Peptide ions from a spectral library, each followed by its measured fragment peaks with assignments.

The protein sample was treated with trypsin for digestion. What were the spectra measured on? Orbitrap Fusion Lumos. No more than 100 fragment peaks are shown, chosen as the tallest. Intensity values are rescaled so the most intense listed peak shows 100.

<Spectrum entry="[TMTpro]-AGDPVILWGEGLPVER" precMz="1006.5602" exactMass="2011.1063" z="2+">
<moz>113.75 121.24 175.12 190.70 226.82 266.32 316.52 330.24 376.25 483.26 494.35 500.28 548.30 604.58 670.38 708.92 744.42 745.41 745.55 791.96 857.51 867.42 952.06 970.56 1042.53 1156.15 1281.84 1333.32 1464.82 1465.82 1637.86 1836.09 1851.98 1853.98 1856.99 1858.01</moz>
<ab>5 6 6 5 100 5 5 6 10 8 5 7 58 5 10 6 9 12 6 5 6 6 6 5 7 7 6 6 38 80 10 6 16 27 6 25</ab>
<annotation>"" "" "y1" "" "" "" "" "" "b1" "y4-NH3" "" "y4" "b3" "" "y6" "" "b5" "" "" "" "b6" "" "" "" "y9" "" "" "" "y13" "" "" "" "" "" "" ""</annotation>
</Spectrum>
ID confidence: 99%

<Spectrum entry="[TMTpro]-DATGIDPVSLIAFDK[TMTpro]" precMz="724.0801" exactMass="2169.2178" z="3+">
<moz>169.13 197.13 201.12 226.83 230.17 266.15 282.11 284.16 286.14 305.21 312.15 314.21 316.17 379.23 381.18 381.72 388.29 397.24 399.19 420.24 430.23 439.23 451.32 487.26 487.76 491.28 494.26 528.29 537.29 562.80 566.35 571.80 580.81 592.33 628.34 631.34 649.35 695.40 712.41 713.42 734.44 761.43 762.43 783.45 784.45 859.45 876.46 877.46 897.54 974.51 1010.62 1073.58 1097.65 1142.60 1160.61 1255.68 1273.70</moz>
<ab>6 3 2 5 3 32 1 8 3 2 2 2 2 2 10 5 3 1 1 3 5 4 23 1 28 4 1 1 5 2 24 6 5 8 3 1 19 1 2 35 4 2 30 2 37 5 6 100 10 1 1 4 3 18 3 2 2</ab>
<annotation>"int. PV-CO" "int. PV" "int. SL" "" "" "int. PVS-H2O" "" "int. PVS" "int. GID" "whole tag" "int. DPV" "int. SLI" "" "" "" "" "" "int. PVSL" "int. DPVS" "b1" "" "" "y1" "" "" "b2" "" "" "" "" "y2" "" "" "b3" "" "b4-H2O" "b4" "y3-H2O" "" "y3" "a5" "" "b5" "" "y4" "b6-H2O" "" "b6" "y5" "b7" "y6" "b8" "y7" "b9-H2O" "b9" "b10-H2O" "b10"</annotation>
</Spectrum>
ID confidence: 99%

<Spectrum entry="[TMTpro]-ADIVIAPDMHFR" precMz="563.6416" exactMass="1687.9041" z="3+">
<moz>175.12 213.09 226.81 226.83 230.17 241.11 262.15 269.11 284.12 285.13 296.15 305.21 322.19 335.24 352.22 353.16 376.25 384.13 388.29 392.68 401.69 437.20 442.22 451.32 453.19 459.25 481.19 491.28 531.20 552.22 573.26 576.37 590.29 600.26 603.37 604.36 628.25 665.31 675.44 688.29 696.35 702.43 703.43 705.31 715.30 742.33 785.34 802.36 816.51 856.38 873.40 887.55 986.49 1085.55</moz>
<ab>8 6 5 13 4 1 1 5 2 2 1 3 6 1 3 2 7 2 2 2 20 3 7 8 4 8 5 80 1 1 3 8 44 2 3 100 3 2 8 3 2 2 95 19 1 2 7 59 9 2 26 2 16 2</ab>
<annotation>"y1" "int. PD" "" "" "" "int. MH-CO" "" "int. MH" "int. APD" "int. HF" "" "whole tag" "y2" "" "" "y5^2" "b1" "int. DMH" "" "y6-H2O^2" "y6^2" "y7^2" "y3-NH3" "" "" "y3" "int. PDMH" "b2" "int. DMHF" "" "y4-NH3" "a3" "y4" "" "" "b3" "int. PDMHF" "" "a4" "y5-NH3" "" "" "b4" "y5" "" "" "y6-NH3" "y6" "b5" "y7-NH3" "y7" "b6" "y8" "y9"</annotation>
</Spectrum>
ID confidence: 99%